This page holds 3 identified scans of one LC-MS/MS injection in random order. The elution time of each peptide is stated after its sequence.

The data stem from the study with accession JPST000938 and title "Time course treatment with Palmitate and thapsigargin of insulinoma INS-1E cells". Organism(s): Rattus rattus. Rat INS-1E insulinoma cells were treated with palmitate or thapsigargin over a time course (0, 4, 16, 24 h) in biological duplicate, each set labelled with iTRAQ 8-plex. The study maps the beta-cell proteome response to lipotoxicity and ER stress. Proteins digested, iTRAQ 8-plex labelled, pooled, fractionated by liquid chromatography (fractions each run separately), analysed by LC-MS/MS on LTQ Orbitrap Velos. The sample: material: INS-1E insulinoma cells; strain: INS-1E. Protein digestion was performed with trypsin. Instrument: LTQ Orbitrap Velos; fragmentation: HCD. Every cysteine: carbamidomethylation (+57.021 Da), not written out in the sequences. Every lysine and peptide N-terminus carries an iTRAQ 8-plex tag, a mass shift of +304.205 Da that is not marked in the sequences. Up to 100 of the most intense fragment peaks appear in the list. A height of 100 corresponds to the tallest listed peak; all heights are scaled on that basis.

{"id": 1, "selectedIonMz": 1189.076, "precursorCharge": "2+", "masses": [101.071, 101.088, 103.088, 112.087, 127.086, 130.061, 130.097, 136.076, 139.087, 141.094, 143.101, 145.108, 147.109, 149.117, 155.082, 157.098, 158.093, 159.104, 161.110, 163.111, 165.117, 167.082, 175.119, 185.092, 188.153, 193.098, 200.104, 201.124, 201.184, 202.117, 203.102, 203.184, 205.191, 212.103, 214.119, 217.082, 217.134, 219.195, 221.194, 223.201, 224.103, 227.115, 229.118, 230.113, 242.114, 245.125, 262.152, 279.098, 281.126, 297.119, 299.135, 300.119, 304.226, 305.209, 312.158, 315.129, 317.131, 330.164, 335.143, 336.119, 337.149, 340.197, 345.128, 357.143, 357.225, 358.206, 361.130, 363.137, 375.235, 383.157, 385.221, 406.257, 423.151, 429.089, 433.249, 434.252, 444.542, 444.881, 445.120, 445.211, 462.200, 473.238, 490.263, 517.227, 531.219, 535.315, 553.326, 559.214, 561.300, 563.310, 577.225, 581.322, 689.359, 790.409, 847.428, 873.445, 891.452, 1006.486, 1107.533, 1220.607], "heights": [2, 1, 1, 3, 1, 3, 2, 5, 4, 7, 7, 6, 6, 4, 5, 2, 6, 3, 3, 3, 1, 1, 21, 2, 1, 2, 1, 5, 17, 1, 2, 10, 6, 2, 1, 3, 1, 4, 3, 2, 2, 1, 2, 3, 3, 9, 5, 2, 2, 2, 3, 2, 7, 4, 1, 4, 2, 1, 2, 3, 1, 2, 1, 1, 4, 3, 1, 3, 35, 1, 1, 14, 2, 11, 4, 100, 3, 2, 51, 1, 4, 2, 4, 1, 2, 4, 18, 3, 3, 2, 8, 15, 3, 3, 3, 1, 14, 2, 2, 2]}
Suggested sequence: EFPGSGYDLTDTTQADLSR - near certain, 99%
What each peak is: Q immonium 101.071, R-NH3 immonium 112.087, internal PG-CO 127.086, Y immonium 136.076, internal PG 155.082, y1-NH3 158.093, y1 175.119, internal TT-H2O 185.092, internal QA 200.104, internal LS 201.124, internal TQ-CO 202.117, internal TT 203.102, internal TQ-H2O 212.103, internal TD 217.082, internal PGS-H2O 224.103, internal DL 229.118, internal TQ 230.113, internal PGS 242.114, y2-NH3 245.125, y2 262.152, internal YD 279.098, internal PGSG 299.135, intact tag 305.209, internal DLT-H2O 312.158, internal QAD 315.129, internal DLT 330.164, internal GYD 336.119, y3-H2O 357.225, y3-NH3 358.206, y3 375.235, a1 406.257, internal SGYD 423.151, b1 434.252, internal PGSGY 462.200, y4-NH3 473.238, y4 490.263, a2 553.326, y5 561.300, b2-H2O 563.310, internal PGSGYD 577.225, b2 581.322, y6 689.359, y7 790.409, y8-H2O 873.445, y8 891.452, y9 1006.486, y10 1107.533, y11 1220.607
Retention time: 42.1 min

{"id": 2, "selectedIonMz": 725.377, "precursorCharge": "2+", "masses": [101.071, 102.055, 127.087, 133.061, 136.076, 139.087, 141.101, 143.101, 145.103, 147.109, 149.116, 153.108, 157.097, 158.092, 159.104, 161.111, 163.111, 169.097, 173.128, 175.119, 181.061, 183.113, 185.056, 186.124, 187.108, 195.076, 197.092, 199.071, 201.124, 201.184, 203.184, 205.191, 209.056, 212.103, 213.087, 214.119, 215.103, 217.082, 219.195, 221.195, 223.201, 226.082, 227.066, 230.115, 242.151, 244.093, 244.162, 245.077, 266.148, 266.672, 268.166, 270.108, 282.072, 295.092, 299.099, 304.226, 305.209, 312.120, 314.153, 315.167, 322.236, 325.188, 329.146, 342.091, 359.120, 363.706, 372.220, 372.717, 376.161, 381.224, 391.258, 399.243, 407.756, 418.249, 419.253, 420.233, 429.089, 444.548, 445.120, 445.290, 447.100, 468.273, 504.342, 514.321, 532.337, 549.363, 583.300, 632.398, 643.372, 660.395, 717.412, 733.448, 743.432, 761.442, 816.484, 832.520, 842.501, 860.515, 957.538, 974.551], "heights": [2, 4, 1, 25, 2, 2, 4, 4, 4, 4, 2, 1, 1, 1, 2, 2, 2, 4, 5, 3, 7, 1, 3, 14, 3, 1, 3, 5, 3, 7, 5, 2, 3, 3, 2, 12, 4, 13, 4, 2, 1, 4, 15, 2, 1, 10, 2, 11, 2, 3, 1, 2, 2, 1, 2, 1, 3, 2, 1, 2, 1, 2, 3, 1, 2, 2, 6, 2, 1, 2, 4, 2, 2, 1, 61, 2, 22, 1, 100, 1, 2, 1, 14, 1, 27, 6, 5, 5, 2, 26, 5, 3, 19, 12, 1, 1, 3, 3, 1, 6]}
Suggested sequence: NLQTVNVDEN - near certain, 99%
What each peak is: Q immonium 101.071, E immonium 102.055, y1 133.061, y2-H2O 244.093, y2-NH3 245.077, intact tag 305.209, internal TVN 315.167, internal NVD 329.146, y3-H2O 359.120, a1 391.258, b1 419.253, a2 504.342, b2-H2O 514.321, b2 532.337, a3 632.398, b3-NH3 643.372, b3 660.395, a4 733.448, b4-H2O 743.432, b4 761.442, a5 832.520, b5-H2O 842.501, b5 860.515, b6-NH3 957.538, b6 974.551
Retention time: 33.2 min

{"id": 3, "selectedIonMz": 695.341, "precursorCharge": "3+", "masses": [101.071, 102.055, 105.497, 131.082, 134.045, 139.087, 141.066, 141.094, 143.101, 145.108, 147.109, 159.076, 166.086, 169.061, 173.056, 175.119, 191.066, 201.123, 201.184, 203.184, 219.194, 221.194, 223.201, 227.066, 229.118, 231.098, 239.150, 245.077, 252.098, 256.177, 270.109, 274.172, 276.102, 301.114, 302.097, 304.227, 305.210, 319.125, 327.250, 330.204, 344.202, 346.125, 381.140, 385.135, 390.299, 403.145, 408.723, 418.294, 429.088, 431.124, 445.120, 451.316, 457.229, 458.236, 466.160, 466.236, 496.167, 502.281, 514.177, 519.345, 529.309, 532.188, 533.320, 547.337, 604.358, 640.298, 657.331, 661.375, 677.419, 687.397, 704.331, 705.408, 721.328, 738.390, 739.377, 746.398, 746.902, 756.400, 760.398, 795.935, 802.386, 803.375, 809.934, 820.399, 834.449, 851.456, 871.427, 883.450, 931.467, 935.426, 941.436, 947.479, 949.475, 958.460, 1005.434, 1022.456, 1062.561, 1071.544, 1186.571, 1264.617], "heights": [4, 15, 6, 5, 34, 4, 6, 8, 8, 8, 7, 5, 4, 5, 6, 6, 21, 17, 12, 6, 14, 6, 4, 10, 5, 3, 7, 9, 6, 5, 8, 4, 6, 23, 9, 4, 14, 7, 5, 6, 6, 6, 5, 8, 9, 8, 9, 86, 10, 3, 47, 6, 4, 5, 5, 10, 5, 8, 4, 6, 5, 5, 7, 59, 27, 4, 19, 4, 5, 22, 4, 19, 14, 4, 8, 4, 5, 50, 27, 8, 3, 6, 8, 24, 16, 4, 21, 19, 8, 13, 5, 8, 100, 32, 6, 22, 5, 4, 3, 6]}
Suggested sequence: LEGTEDLSDVRVM[Oxidation]QGD - near certain, 99%
What each peak is: Q immonium 101.071, E immonium 102.055, internal GT-CO 131.082, y1 134.045, internal GT-H2O 141.066, internal GT 159.076, y2-H2O 173.056, y2 191.066, internal LS 201.123, internal ED-H2O 227.066, internal DL 229.118, internal TE 231.098, internal ED 245.077, internal VR 256.177, internal M[Oxidation]Q 276.102, y3-H2O 301.114, y3-NH3 302.097, intact tag 305.210, y3 319.125, internal TED 346.125, a1 390.299, internal GTED 403.145, b1 418.294, internal SDVR 458.236, y4 466.160, internal VRVM[Oxidation] 502.281, a2 519.345, b2 547.337, b3 604.358, y6-CH4SO 657.331, a4 677.419, b4-H2O 687.397, b4 705.408, y6 721.328, y7-CH4SO 756.400, b11²⁺ 760.398, y7-H2O 802.386, y7-NH3 803.375, b12²⁺ 809.934, y7 820.399, b5 834.449, y8-CH4SO 871.427, b13²⁺ 883.450, b6-H2O 931.467, y8 935.426, b14²⁺ 947.479, b6 949.475, y9-CH4SO 958.460, y9-NH3 1005.434, y9 1022.456, b7 1062.561, y10-CH4SO 1071.544, y11-CH4SO 1186.571, b9 1264.617
Retention time: 39.4 min